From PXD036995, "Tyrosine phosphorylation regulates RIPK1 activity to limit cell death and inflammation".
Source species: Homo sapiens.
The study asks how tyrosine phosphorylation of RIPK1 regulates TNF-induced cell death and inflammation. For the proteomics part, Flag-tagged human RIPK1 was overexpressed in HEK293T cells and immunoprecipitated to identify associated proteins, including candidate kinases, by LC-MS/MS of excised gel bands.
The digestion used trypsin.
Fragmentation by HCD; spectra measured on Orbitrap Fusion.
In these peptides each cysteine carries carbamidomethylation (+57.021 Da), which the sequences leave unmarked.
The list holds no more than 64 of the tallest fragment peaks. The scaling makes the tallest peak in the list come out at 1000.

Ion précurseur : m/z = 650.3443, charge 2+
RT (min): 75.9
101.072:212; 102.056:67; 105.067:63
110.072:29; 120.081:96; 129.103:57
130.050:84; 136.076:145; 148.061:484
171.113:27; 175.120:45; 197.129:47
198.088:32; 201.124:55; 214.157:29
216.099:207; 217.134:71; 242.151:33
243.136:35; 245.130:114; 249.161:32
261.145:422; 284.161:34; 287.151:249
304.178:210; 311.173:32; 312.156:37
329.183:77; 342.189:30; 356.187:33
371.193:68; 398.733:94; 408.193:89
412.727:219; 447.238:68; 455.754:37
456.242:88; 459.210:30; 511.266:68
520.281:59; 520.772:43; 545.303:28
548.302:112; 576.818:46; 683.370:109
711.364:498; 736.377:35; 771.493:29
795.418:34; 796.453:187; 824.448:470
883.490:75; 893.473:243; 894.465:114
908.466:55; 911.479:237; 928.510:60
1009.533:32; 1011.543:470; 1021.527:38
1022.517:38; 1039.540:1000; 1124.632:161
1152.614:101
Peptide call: FRPFYLSQLE
Conf.: very high
PTMs: none
Molecular formula: C63H90N14O16
Monoisotopic mass: 1298.6659 Da
Error: +6.2 ppm
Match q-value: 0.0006
Protein's organism: Homo sapiens
Specificity: one end was not made by the enzyme
Marked peaks: immonium Q at 101.07 | immonium E at 102.06 | immonium F at 120.08 | y(1)-H2O at 130.05 | immonium Y at 136.08 | y(1) at 148.06 | internal SQ-H2O at 198.09 | internal LS at 201.12 | internal QL-CO at 214.16 | internal SQ at 216.10 | internal PF-CO at 217.13 | internal QL at 242.15 | y(2)-H2O at 243.14 | internal PF at 245.13 | y(2) at 261.15 | b(2)-NH3 at 287.15 | b(2) at 304.18 | internal LSQ-H2O at 311.17 | internal LSQ at 329.18 | b(5)²⁺ at 356.19 | y(3)-H2O at 371.19 | internal PFY at 408.19 | b(6)²⁺ at 412.73 | b(7)-H2O²⁺ at 447.24 | b(7)²⁺ at 456.24 | y(4)-NH3 at 459.21 | b(8)-H2O²⁺ at 511.27 | b(4) at 548.30 | b(9)²⁺ at 576.82 | a(5) at 683.37 | b(5) at 711.36 | a(6) at 796.45 | b(6) at 824.45 | a(7) at 883.49 | b(7)-H2O at 893.47 | b(7) at 911.48 | a(8) at 1011.54 | b(8)-H2O at 1021.53 | b(8)-NH3 at 1022.52 | b(8) at 1039.54 | a(9) at 1124.63 | b(9) at 1152.61